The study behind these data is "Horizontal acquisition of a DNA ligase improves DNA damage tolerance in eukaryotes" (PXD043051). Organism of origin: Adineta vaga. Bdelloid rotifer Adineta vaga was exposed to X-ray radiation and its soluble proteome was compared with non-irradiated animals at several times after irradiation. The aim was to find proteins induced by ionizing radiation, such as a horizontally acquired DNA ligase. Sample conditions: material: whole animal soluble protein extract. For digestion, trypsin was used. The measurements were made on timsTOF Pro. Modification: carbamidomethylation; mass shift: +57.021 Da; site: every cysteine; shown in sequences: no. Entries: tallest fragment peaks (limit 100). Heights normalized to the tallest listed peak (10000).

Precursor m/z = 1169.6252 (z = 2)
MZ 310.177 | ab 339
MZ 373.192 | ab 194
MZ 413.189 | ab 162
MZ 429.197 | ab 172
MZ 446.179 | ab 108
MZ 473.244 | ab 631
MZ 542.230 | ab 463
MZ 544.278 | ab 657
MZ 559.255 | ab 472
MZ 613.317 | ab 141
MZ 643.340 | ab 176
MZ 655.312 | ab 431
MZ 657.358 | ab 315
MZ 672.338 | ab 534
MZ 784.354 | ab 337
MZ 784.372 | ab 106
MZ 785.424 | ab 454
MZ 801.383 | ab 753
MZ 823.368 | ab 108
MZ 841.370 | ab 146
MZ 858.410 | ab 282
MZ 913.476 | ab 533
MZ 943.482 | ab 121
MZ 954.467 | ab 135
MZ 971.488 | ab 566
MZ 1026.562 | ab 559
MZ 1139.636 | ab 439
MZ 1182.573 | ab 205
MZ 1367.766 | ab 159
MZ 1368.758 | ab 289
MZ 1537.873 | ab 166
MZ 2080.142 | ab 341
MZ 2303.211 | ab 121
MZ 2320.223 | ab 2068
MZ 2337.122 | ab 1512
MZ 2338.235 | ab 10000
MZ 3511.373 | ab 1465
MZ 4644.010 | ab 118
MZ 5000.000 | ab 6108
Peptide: QMLGELEGIDILLQQLAYYK
Match confidence: 0.99
PTMs: none
Elemental formula: C107H172N24O32S
Calculated monoisotopic mass: 2337.2290 Da
Precursor error: +2.9 ppm
Share of listed intensity explained: 60%
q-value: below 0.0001
Observed mass: 2337.236 Da
Annotated peaks: 310.177 y2, 373.192 b3, 413.189 b4-NH3, 429.197 internal-GELE, 473.244 y3, 542.230 b5-NH3, 544.278 y4, 559.255 b5, 655.312 b6-NH3, 657.358 y5, 672.338 b6, 784.354 b7-NH3, 785.424 y6, 801.383 b7, 841.370 b8-NH3, 858.410 b8, 913.476 y7, 954.467 b9-NH3, 971.488 b9, 1026.562 y8, 1139.636 y9, 1182.573 b11-NH3, 1367.766 y11, 1537.873 y13, 2338.235 precursor